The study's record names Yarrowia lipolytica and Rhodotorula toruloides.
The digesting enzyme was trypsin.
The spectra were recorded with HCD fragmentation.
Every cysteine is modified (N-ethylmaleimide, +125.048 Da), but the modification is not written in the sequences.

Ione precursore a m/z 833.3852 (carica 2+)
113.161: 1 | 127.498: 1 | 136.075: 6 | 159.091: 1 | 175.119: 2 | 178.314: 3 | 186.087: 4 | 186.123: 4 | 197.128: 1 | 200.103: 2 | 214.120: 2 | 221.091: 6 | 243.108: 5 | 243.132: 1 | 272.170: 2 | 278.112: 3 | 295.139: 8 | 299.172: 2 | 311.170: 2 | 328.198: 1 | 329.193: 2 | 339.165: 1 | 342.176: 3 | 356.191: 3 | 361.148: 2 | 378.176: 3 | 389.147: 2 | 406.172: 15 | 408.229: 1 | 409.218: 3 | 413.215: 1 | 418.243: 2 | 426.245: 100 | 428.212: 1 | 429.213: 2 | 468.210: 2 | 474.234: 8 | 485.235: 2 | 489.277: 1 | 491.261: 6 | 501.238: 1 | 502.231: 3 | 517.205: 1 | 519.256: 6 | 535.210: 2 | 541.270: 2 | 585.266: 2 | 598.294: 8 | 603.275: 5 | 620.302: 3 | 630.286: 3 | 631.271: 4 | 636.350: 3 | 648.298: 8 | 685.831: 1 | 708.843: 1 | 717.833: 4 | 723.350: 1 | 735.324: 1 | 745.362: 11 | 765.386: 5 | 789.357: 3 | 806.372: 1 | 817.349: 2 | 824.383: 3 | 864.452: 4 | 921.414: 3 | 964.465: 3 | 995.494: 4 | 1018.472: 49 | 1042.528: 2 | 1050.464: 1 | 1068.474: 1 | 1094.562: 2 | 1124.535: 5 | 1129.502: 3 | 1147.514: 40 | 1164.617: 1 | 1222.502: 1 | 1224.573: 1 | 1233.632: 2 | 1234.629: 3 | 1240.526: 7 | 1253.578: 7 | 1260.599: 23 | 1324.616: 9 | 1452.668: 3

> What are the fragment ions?
175.119 is y1, 272.170 is y2, 329.193 is y3, 426.245 is y4, 541.270 is y5, 598.294 is y6, 745.362 is y7, 1018.472 is y9, 1147.514 is y10, 1260.599 is y11, 723.350 is y13^2, 221.091 is b2, 278.112 is b3, 406.172 is b4, 519.256 is b5, 648.298 is b6, 921.414 is b8, 1068.474 is b9, 1240.526 is b11, 409.218 is y4-NH3, 1129.502 is y10-H2O, 685.831 is y12-H2O^2, 389.147 is b4-NH3, 502.231 is b5-NH3, 630.286 is b6-H2O, 631.271 is b6-NH3, 817.349 is b7-NH3, 1050.464 is b9-H2O, 378.176 is a4, 491.261 is a5, 620.302 is a6, 824.383 is precursor-H2O^2, 186.087 is int GQ, 243.108 is int GGQ, 243.132 is int LE, 299.172 is int GQL, 356.191 is int GGQL, 428.212 is int GQLE, 429.213 is int LEW, 136.075 is imm. Y, 159.091 is imm. W

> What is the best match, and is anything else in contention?
YGGQLEWSFGDPGPR 99%